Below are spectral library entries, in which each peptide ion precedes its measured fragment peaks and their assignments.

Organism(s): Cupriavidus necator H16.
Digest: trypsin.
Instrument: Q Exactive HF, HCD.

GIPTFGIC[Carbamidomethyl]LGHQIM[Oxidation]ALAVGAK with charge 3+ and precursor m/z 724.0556
171.113|82 <b2>
175.119|19
181.097|29
183.149|15
188.103|21
199.108|54
209.872|14
211.144|12
216.098|14
218.150|11 <y2>
245.096|15
275.171|40 <y3>
288.203|78
328.166|20
374.240|21 <y4>
397.697|48
403.198|19 <PTFG internal>
445.277|19 <y5>
488.286|12 <a5>
507.191|16
516.281|12 <b5>
550.300|17
556.272|15
577.823|11 <y11²⁺>
606.332|12 <y12²⁺>
629.399|12 <y7>
646.021|21
667.354|72 <y19³⁺>
697.333|10
710.889|10 <y14-CH4SO²⁺>
721.851|13
722.349|17
725.704|43
730.389|89
742.889|40 <y14²⁺>
776.358|22
776.434|26 <y8>
794.386|100
795.944|24 <y16-CH4SO²⁺>
796.382|36
799.433|11 <y15²⁺>
799.934|13 <y15²⁺ 13C>
825.519|9 <y9-CH4SO>
827.943|58 <y16²⁺>
867.364|17
869.478|36 <y17-CH4SO²⁺>
889.520|24 <y9>
900.491|10
901.478|99 <y17²⁺>
920.001|17 <y18-CH4SO²⁺>
920.505|21 <y18-CH4SO²⁺ 13C>
937.458|10
952.000|51 <y18²⁺>
953.490|11
956.993|11
957.493|21
964.498|13
965.493|23
968.529|18 <y19-CH4SO²⁺>
1000.529|32 <y19²⁺>
1001.029|43 <y19²⁺ 13C>
1017.575|12 <y10>
1059.492|13
1211.651|14 <y12>
Chance of being right: 99%

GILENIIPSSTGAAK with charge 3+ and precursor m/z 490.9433
110.072|15
120.081|21
129.102|9 <y1-H2O>
136.076|15
142.123|6
143.118|33 <a2>
147.113|7 <y1>
171.113|10 <b2>
173.128|5
175.119|9
183.149|24 <IP-CO internal>
185.092|4 <PS internal>
185.165|5
187.144|17
197.129|13
200.139|5 <y2-H2O>
201.123|4 <y2-NH3>
211.144|13 <IP internal>
213.160|9
215.139|15 <LE-CO internal>
228.134|5 <NI internal>
243.134|6 <LE internal>
244.093|4 <EN internal>
247.144|4
284.197|6 <b3>
285.155|4
298.176|5 <IPS internal>
310.213|5
312.177|18
346.208|5 <y4>
357.177|19 <LEN internal>
359.690|23 <y8²⁺>
377.226|5
381.525|6
442.266|7
447.257|4 <y5>
466.714|6
470.261|10 <ILEN internal>
473.235|4
482.261|4
501.231|4 <PSSTGA internal>
510.256|8 <b5-NH3>
523.257|6
527.283|13 <b5>
534.289|8 <y6>
562.776|5
571.783|22
595.346|4
612.375|4 <a6>
621.320|14 <y7>
623.339|16 <b6-NH3>
628.326|4
628.828|4
640.367|16 <b6>
679.355|4
700.363|9 <y8-H2O>
718.373|100 <y8>
732.306|12
831.464|4 <y9>
845.391|5
854.476|4
932.422|24
1045.506|7
1142.561|5
Chance of being right: 99%

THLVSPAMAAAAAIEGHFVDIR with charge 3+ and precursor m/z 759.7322
157.134|6 <AI-CO internal>
166.061|5
167.093|9 <GH-CO internal>
169.097|8 <PA internal>
175.119|13 <y1>
185.129|8 <AI internal>
187.108|18 <VS internal>
195.088|22 <GH internal>
211.119|6 <a2>
215.103|11 <VD internal>
222.087|12
226.119|5
239.114|100 <b2>
251.151|5 <HL internal>
256.129|7 <SPA internal>
288.203|94 <y2>
300.138|6 <PAM internal>
334.188|5 <b3-H2O>
352.198|73 <b3>
371.173|5 <PAMA internal>
403.229|6 <y3>
419.217|7 <b8²⁺>
442.211|6 <PAMAA internal>
451.266|17 <b4>
454.737|24 <b9²⁺>
458.208|5
490.255|19 <b10²⁺>
513.249|6 <PAMAAA internal>
520.288|8 <b5-H2O>
525.774|18 <b11²⁺>
529.244|6
538.299|13 <b5>
561.294|5 <b12²⁺>
649.368|11 <y5>
655.325|6
706.389|10 <b7>
728.441|7
770.393|6
786.425|9 <y6>
837.430|8 <b8>
843.448|31 <y7>
870.449|18 <y17²⁺>
908.466|6 <b9>
913.964|13 <y18²⁺>
954.485|5 <y8-H2O>
963.501|8 <y19²⁺>
972.490|45 <y8>
979.509|5 <b10>
1020.042|6 <y20²⁺>
1020.544|8 <y20²⁺ 13C>
1044.538|8
1064.522|6
1085.575|28 <y9>
1121.589|5
1156.612|35 <y10>
1192.622|7 <b13>
1227.650|30 <y11>
1232.589|5
1298.688|23 <y12>
1303.628|7
1369.725|19 <y13>
1440.760|15 <y14>
1452.694|8
1539.731|6
Chance of being right: 99%

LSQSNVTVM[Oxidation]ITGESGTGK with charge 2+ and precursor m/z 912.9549
183.113|5 <b2-H2O>
198.088|5 <SQ-H2O internal>
201.124|5 <b2>
202.083|5 <SN internal>
204.135|12 <y2>
211.460|4
216.098|17 <SQ internal>
285.120|4 <SQS-H2O internal>
301.151|10 <SNV internal>
303.130|6 <SQS internal>
305.182|5 <y3>
311.171|12 <b3-H2O>
313.114|5
329.182|7 <b3>
330.141|4 <QSN internal>
362.203|10 <y4>
384.188|6
398.204|5 <b4-H2O>
412.182|4
414.236|4 <NVTV internal>
416.214|8 <b4>
429.210|4 <QSNV internal>
449.236|28 <y5>
467.225|4
485.234|6
495.220|13
498.231|8
499.212|5
512.247|9 <b5-H2O>
513.229|9 <b5-NH3>
516.241|11
530.257|9 <b5>
566.292|5
578.279|5 <y6>
584.304|8
594.289|8
601.332|4 <a6>
611.315|10 <b6-H2O>
612.299|11 <b6-NH3>
629.325|18 <b6>
635.300|33 <y7>
712.364|7 <b7-H2O>
713.351|5 <b7-NH3>
730.378|4 <b7>
736.347|46 <y8>
803.889|5 <y16-H2O²⁺>
811.431|7 <b8-H2O>
829.441|4 <b8>
849.432|29 <y9>
904.442|6 <prec-NH3²⁺>
932.469|26 <y10-CH4SO>
996.467|52 <y10>
1031.537|15 <y11-CH4SO>
1095.536|32 <y11>
1132.585|40 <y12-CH4SO>
1149.628|4
1178.569|7 <y12-H2O>
1196.584|100 <y12>
1231.655|9 <y13-CH4SO>
1295.652|21 <y13>
1345.697|7 <y14-CH4SO>
1409.694|15 <y14>
1432.728|10 <y15-CH4SO>
1496.726|19 <y15>
Chance of being right: 99%